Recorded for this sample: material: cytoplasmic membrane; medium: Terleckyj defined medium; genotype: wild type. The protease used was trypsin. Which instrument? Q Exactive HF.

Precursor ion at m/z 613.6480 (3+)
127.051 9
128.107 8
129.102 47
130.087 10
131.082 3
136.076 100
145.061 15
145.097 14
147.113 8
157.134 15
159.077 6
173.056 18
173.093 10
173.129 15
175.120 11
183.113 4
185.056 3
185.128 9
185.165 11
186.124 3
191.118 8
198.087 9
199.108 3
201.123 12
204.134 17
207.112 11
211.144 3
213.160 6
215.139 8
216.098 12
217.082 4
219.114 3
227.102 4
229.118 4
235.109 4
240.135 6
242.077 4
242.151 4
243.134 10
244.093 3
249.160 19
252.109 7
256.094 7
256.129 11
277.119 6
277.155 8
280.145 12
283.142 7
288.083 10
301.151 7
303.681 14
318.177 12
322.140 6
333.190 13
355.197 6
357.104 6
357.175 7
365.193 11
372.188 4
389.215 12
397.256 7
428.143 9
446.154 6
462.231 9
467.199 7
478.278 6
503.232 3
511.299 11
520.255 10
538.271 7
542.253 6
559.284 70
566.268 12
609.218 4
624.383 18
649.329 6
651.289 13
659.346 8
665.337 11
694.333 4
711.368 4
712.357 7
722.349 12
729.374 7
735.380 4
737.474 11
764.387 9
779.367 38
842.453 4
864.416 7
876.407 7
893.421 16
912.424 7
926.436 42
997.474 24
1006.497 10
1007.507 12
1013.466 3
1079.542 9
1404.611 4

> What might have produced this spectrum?
TATVLENIAFGYPEASR [99%]

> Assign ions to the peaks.
m/z 136.076: imm. Y
m/z 145.097: a2
m/z 173.093: b2
m/z 175.120: y1
m/z 256.129: b3-H2O
m/z 280.145: y5++
m/z 333.190: y3
m/z 355.197: b4-H2O
m/z 357.175: internal LEN
m/z 462.231: y4
m/z 542.253: y5-NH3
m/z 559.284: y5
m/z 711.368: b7-H2O
m/z 712.357: b7-NH3
m/z 722.349: y6
m/z 729.374: b7
m/z 779.367: y7
m/z 842.453: b8
m/z 926.436: y8
m/z 997.474: y9
Likely interfering peptide: DGDSAYLVTNNHVVKDAEKLEIMMANGK, charge 5, m/z 613.30; its peaks: y1 147.113, b2 173.056, y2 204.134, b3 288.083, y3 318.177, y4 389.215, b5 446.154, y5 520.255, b6 609.218, y8 893.421